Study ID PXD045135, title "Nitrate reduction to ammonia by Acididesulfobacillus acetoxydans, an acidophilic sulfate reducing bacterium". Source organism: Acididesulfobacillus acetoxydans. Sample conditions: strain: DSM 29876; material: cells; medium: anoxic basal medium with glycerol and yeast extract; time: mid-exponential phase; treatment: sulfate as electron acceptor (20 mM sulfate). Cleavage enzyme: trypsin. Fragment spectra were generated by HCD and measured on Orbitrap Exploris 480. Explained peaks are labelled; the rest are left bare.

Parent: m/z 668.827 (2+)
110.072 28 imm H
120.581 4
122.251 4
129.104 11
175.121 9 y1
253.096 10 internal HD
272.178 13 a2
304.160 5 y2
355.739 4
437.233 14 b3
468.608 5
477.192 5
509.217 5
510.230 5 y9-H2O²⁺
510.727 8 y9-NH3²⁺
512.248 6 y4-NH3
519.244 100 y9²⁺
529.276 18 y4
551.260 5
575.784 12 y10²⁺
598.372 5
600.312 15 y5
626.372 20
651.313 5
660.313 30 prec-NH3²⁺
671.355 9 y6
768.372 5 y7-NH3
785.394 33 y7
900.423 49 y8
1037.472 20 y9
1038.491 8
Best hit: WLHDNAAPQER
Estimated probability: 0.99
Modified residues: none | Share of listed intensity explained: 83% | Protein match: 6-hydroxymethylpterin diphosphokinase MptE-like (DEACI_2056, A0A8S0WI92) | Species: Acididesulfobacillus acetoxydans | Order taken from the database: P8-Q9